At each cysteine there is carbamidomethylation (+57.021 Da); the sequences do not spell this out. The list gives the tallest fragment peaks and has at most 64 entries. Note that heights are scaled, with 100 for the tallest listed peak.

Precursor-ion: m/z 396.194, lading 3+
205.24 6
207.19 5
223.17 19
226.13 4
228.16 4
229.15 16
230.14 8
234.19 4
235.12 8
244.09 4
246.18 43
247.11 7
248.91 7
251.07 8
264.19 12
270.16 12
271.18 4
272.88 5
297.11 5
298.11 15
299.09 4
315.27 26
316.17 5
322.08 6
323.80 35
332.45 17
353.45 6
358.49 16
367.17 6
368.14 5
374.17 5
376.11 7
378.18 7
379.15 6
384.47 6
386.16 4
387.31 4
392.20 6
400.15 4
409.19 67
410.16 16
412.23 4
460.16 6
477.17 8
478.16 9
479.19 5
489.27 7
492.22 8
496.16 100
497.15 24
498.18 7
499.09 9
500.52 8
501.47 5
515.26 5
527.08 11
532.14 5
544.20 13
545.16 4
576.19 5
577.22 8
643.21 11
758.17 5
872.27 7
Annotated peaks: y2 at 246.18, y3 at 409.19, y4 at 496.16, y5 at 643.21, y6 at 758.17, y7 at 872.27, b2 at 315.27, b4 at 544.20, y2-NH3 at 229.15, y4-H2O at 478.16, b2-H2O at 297.11, b2-NH3 at 298.11, y3 iso1 at 410.16, y4 iso1 at 497.15, b4 iso1 at 545.16
Shortlist:
  WKNDFSYAR (prob. 99%)
Mods: none
Molecular formula: C55H75N15O15
Share of listed intensity explained: 50%
Cleavages seen: 6 of 8
Source protein: SPbeta prophage-derived glycosyltransferase SunS (sunS, O31986)
Residues: 112-120

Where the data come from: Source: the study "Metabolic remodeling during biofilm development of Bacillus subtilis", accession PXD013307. In terms of species, the sample is from Bacillus subtilis subsp. subtilis NCIB 3610 = ATCC 6051 = DSM 10. Proteolytic enzyme: trypsin. The technique used to fragment the peptides was HCD. MS2 resolution: low (0.5 m/z tolerance).